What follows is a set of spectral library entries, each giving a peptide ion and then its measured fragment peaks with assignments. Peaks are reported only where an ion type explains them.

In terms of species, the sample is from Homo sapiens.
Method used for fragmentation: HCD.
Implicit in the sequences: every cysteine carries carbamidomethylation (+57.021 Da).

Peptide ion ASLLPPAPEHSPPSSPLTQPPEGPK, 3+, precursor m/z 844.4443
110.071 4 immonium H
129.102 5 y1-H2O
183.149 6 internal LP-CO
195.113 3 internal PP
211.144 4 internal LP
244.165 6 y2
254.150 92 b3-H2O
266.150 9 internal PPA
272.161 28 b3
301.187 14 y3
312.192 3 internal PLT
324.155 5 internal PPE
357.250 8 a4
381.176 4 internal PPEG
385.244 6 b4
451.193 5 internal PEHS
492.245 6 internal PPAPE
527.283 11 y5
532.293 5 y10^2+
606.324 8 y6-H2O
619.284 5 internal PAPEHS
624.335 100 y6
629.304 11 internal PPAPEH
734.383 3 y7-H2O
735.368 7 y7-NH3
752.395 5 y7
853.441 16 y8
941.471 6 y18^2+
966.525 5 y9
1025.514 5 y20^2+
1063.578 14 y10
1065.036 5 y21-H2O^2+
1065.536 9 y21-NH3^2+
1074.041 59 y21^2+
1237.648 4 y12
1334.696 6 y13
1431.747 23 y14
1518.778 4 y15
ID confidence: confident

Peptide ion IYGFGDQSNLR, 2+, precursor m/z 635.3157
120.081 20 immonium F
136.076 65 immonium Y
158.093 3 y1-NH3
175.119 16 y1
177.102 10 internal GF-CO
193.097 2 internal YG-CO
205.097 4 internal GF
221.092 6 internal YG
249.160 62 a2
262.119 2 internal GFG
271.177 2 y2-NH3
277.155 16 b2
288.203 4 y2
320.124 2 internal FGD
334.176 15 b3
368.161 1 internal YGF
377.146 2 internal GFGD
385.220 2 y3-NH3
402.246 3 y3
443.228 2 internal QSNL
468.730 3 y8^2+
489.278 12 y4
599.326 3 y5-H2O
600.310 6 y5-NH3
617.337 39 y5
732.364 11 y6
771.374 1 y7-H2O
772.359 2 y7-NH3
789.385 50 y7
936.454 17 y8
975.467 2 y9-H2O
976.449 5 y9-NH3
993.475 100 y9
1139.513 1 y10-NH3
1156.538 26 y10
ID confidence: confident

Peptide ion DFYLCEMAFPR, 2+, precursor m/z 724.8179
235.106 46 a2
255.146 10 y2-NH3
263.102 34 b2
272.172 32 y2
290.081 6 internal CE
419.239 21 y3
426.165 23 b3
437.186 3 internal YLC
455.697 4 y7^2+
490.276 19 y4
539.249 3 b4
593.772 3 y9^2+
621.318 22 y5
750.360 37 y6
910.389 100 y7
1023.474 66 y8
1186.535 32 y9
ID confidence: confident